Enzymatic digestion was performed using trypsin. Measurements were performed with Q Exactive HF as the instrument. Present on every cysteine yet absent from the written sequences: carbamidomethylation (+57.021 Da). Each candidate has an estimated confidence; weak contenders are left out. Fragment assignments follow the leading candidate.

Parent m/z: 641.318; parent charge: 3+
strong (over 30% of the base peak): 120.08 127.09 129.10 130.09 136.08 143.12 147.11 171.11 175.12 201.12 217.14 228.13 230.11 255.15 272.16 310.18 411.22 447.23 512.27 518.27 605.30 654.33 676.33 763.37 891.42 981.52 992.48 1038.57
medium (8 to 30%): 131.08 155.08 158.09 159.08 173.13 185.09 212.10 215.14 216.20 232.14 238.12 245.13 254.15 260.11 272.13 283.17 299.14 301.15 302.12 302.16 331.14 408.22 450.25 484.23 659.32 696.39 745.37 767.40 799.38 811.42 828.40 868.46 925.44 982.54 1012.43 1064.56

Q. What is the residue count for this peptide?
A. Number of residues: 21.

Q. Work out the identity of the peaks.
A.
y1 +R: 175.12
y4 +SAN: 447.23
y5 +A: 518.27
y6 +S: 605.30
y7 +A: 676.33
y8 +S: 763.37
y9 +Q: 891.42
y10 +T: 992.48
b2 +VA: 171.11
b3 +G: 228.13
b8: 659.32
y1-NH3: 158.09
y2-NH3: 272.13
b10-H2O: 799.38
a2: 143.12
internal-ASA-H2O: 212.10
internal-ASA: 230.11
internal-AGM: 260.11
internal-ASAA: 301.15
internal-AGMA: 331.14

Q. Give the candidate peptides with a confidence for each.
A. {"VAGMASAAASLTQSASASANR": "99%"}
Likely co-fragmented peptide: GPM[Oxidation]GLDALTTYK, 2+, precursor 641.82. Ions: y1 147.11, b2 155.08, b3 302.12, y2 310.18, y3 411.22, y4 512.27, y6 696.39, y7 811.42, y9 981.52